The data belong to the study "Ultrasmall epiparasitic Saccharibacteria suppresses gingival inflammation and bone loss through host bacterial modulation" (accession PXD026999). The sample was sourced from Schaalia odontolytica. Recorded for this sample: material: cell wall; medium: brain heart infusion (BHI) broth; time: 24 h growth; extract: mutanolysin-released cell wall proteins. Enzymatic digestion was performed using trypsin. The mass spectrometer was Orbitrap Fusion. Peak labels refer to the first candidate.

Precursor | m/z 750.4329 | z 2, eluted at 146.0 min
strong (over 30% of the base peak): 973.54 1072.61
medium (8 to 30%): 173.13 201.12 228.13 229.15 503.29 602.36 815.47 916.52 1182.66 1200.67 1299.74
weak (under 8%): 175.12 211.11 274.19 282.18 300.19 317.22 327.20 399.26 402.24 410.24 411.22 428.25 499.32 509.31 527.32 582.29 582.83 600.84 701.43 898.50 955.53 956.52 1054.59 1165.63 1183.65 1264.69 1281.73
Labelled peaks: a2 at 173.13; y1 at 175.12; b2 at 201.12; VQ internal at 228.13; y2 at 274.19; b3-H2O at 282.18; b3 at 300.19; VVQ internal at 327.20; y3 at 402.24; b4-H2O at 410.24; b4-NH3 at 411.22; b4 at 428.25; a5 at 499.32; y4 at 503.29; b5-H2O at 509.31; b5 at 527.32; y11++ at 600.84; y5 at 602.36; y6 at 701.43; y7 at 815.47; b9 at 898.50; y8 at 916.52; y9-H2O at 955.53; y9-NH3 at 956.52; y9 at 973.54; y10-H2O at 1054.59; y10 at 1072.61; y11-H2O at 1182.66; y11-NH3 at 1183.65; y11 at 1200.67; y12-H2O at 1281.73; y12 at 1299.74
ID: TVVQVGTNVVTQVR (confidence 99%)
Modified residues: none
Formula: C64H114N20O21
Calculated monoisotopic mass: 1498.8467 Da
Precursor mass error: +3.0 ppm
Bond coverage: 12 of 13
Precursor neutral mass: 1498.851 Da